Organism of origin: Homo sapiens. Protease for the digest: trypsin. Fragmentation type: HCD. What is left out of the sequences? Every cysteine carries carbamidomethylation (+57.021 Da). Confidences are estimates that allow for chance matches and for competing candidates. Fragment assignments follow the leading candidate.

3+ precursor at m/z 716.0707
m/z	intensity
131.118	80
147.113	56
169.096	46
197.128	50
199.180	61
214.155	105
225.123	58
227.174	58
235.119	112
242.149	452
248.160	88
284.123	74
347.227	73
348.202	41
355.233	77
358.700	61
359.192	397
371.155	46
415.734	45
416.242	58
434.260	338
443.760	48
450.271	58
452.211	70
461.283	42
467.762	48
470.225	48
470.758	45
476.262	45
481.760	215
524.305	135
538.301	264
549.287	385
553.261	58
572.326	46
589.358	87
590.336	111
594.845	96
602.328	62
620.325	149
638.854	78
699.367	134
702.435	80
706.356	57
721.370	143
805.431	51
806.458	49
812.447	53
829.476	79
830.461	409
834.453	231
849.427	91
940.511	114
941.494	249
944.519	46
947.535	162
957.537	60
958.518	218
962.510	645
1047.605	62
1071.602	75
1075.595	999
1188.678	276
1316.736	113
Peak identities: 147.11 y1 +K, 248.16 y2 +T, 347.23 y3 +V, 434.26 y4 +S, 549.29 y5 +N(+0.98), 620.33 y6 +A, 359.19 y7(2+) +P, 830.46 y8 +L, 415.73 y8(2+), 958.52 y9 +Q, 1071.60 y10 +I, 242.15 b2 +LQ, 476.26 b4 +PH, 702.44 b6 +LL, 416.24 b7(2+) +E, 962.51 b8 +M, 481.76 b8(2+), 1075.60 b9 +L, 538.30 b9(2+), 1188.68 b10 +I, 594.85 b10(2+), 1316.74 b11 +Q, 699.37 y7-H2O, 812.45 y8-H2O, 940.51 y9-H2O, 941.49 y9-NH3, 470.76 y9-H2O(2+), 225.12 b2-NH3, 214.16 a2, 1047.61 a9, 169.10 int. PA, 199.18 int. LL-CO, 227.17 int. LL, 235.12 int. PH, 284.12 int. PAN(+0.98), 348.20 int. PHL, 355.23 int. LIQ, 371.16 int. PAN(+0.98)S, 461.28 int. PHLL, 470.23 int. PAN(+0.98)SV, 721.37 int. PHLLEM
Proposed sequence: LQPHLLEMLIQLPAN(+0.98)SVTK
Certainty: very high
PTMs: deamidation on N15
Calculated monoisotopic mass: 2145.1868 Da
Precursor error: +1.6 ppm
From protein: GPI-anchor transamidase component PIGT (PIGT, Q969N2)
Organism: Homo sapiens